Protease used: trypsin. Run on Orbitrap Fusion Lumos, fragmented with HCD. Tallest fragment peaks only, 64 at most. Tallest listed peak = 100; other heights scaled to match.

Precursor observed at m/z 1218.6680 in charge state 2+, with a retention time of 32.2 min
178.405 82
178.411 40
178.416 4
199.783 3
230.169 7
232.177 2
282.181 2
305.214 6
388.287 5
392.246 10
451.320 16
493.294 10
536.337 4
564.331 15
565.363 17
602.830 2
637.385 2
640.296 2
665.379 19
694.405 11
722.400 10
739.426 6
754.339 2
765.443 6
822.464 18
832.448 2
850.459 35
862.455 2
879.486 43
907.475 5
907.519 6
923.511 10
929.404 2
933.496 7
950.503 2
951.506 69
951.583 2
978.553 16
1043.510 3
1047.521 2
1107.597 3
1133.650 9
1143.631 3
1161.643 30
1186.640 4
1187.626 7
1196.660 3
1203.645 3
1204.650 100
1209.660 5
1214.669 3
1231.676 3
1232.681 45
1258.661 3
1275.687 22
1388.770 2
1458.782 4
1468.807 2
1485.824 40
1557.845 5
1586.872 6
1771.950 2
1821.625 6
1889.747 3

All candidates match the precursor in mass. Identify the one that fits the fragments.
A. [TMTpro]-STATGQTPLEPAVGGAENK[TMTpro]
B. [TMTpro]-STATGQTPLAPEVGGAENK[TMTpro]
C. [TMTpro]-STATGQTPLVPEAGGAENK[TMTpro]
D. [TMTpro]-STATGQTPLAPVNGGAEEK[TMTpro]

[TMTpro]-STATGQTPLAPEVGGAENK[TMTpro], candidate B. Ion types: b and y; matched: 22 for A, 26 for B, 20 for C and 18 for D.

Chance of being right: 0.99
Fragment assignments:
  1204.65 y9
  951.51 b7
  1232.68 b10
  879.49 y6
  1485.82 y12
  850.46 b6
  1161.64 b9
  1275.69 y10
  665.38 b4
  822.46 y5
  565.36 y2
  978.55 y7
  451.32 y1
  564.33 b3
  694.41 y3
  722.40 b5
  392.25 b1
  493.29 b2
  923.51 a7
  1133.65 a9
  1187.63 y9-17
  933.50 b7-18
  305.21 whole tag
  765.44 y4
  1586.87 y13
  1209.66 p-18(2+)
  1557.85 b13
  536.34 a3
  1186.64 y9-18
  1458.78 b12
  1214.67 b10-18
  1107.60 y8
  1258.66 y10-17
  1143.63 b9-18
  602.83 y9(2+)
  637.39 a4
  832.45 b6-18
  1388.77 y11
  1771.95 y15
  1468.81 y12-17
  282.18 internal-PLA
  862.46 y6-17